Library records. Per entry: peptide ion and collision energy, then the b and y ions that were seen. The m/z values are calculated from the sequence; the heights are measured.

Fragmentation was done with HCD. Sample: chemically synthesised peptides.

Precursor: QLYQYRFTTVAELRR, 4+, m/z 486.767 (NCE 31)
166.114   1 "y(2)++"
175.119   11 "y(1)"
222.656   26 "y(3)++"
242.150   3 "b(2)"
287.177   1 "y(4)++"
322.696   2 "y(5)++"
331.220   1 "y(2)"
372.230   3 "y(6)++"
405.213   2 "b(3)"
416.911   10 "y(10)+++"
422.754   6 "y(7)++"
444.304   1 "y(3)"
471.265   60 "y(11)+++"
513.951   61 "y(12)+++"
546.812   9 "y(9)++"
568.306   100 "y(13)+++"
573.347   3 "y(4)"
590.649   2 "b(14)+++"
606.000   14 "y(14)+++"
644.384   3 "y(5)"

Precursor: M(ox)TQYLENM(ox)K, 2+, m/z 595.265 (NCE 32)
147.113   15 "y(1)"
249.090   79 "b(2)"
269.121   5 "y(4)++"
294.148   30 "y(2)"
325.663   4 "y(5)++"
377.149   52 "b(3)"
407.194   3 "y(6)++"
408.191   63 "y(3)"
471.223   4 "y(7)++"
521.747   1 "y(8)++"
537.234   82 "y(4)"
540.212   20 "b(4)"
650.318   89 "y(5)"
653.296   4 "b(5)"
782.339   2 "b(6)"
813.381   100 "y(6)"
896.382   1 "b(7)"
941.440   31 "y(7)"
1042.487   15 "y(8)"

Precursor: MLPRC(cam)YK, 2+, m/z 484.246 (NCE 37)
147.113   6 "y(1)"
245.132   5 "b(2)"
310.176   2 "y(2)"
362.184   27 "y(5)++"
418.726   6 "y(6)++"
470.207   5 "y(3)"
498.286   2 "b(4)"
626.308   4 "y(4)"
658.316   2 "b(5)"
723.361   100 "y(5)"
821.380   1 "b(6)"
836.445   10 "y(6)"

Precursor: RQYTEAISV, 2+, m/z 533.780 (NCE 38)
118.086   26 "y(1)"
205.118   65 "y(2)"
275.143   1 "b(4)++"
285.167   3 "b(2)"
318.202   1 "y(3)"
339.664   1 "b(5)++"
375.182   1 "b(6)++"
448.230   4 "b(3)"
475.241   1 "b(8)++"
549.278   6 "b(4)"
678.321   90 "b(5)"
749.358   100 "b(6)"
862.442   19 "b(7)"
949.474   3 "b(8)"